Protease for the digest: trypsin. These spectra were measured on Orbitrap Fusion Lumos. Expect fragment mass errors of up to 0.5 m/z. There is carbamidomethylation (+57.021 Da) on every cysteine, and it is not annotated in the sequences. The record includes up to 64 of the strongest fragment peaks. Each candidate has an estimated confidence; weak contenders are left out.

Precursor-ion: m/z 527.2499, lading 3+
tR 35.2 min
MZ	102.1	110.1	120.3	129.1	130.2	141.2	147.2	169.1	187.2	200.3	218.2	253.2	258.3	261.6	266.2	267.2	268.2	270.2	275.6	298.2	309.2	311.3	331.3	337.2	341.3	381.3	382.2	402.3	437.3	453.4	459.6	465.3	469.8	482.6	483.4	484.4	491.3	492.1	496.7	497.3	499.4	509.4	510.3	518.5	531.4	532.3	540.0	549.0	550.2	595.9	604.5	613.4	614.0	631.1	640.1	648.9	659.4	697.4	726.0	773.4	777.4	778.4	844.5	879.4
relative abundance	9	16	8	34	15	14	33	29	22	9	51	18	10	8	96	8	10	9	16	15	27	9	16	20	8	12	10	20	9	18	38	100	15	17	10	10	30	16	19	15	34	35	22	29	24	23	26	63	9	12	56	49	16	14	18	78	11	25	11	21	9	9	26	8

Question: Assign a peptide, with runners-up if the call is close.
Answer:
1) EGPAEDHANQEAIAK (confidence 0.99)

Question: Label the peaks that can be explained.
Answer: 102.1 [a1]; 110.1 [H immonium]; 129.1 [y1-H2O]; 147.2 [y1]; 169.1 [b2-H2O]; 187.2 [b2]; 218.2 [y2]; 266.2 [b3-H2O or y5++]; 331.3 [y3]; 337.2 [b4-H2O]; 402.3 [y4]; 465.3 [y13+++]; 491.3 [y9++]; 531.4 [y5]; 549.0 [y10++]; 604.5 [y11-H2O++]; 613.4 [y11++]; 648.9 [y12++]; 659.4 [y6]; 697.4 [y13++]; 726.0 [y14++]; 773.4 [y7]; 844.5 [y8]

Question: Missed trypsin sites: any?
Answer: No missed cleavages.

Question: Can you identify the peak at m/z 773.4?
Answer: m/z 773.4: y7, the last 7 residues (NQEAIAK), charge 1+.

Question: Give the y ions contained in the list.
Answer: y1, y2, y3, y4, y5, y6, y7, y8, y9, y10, y11, y12, y13 and y14.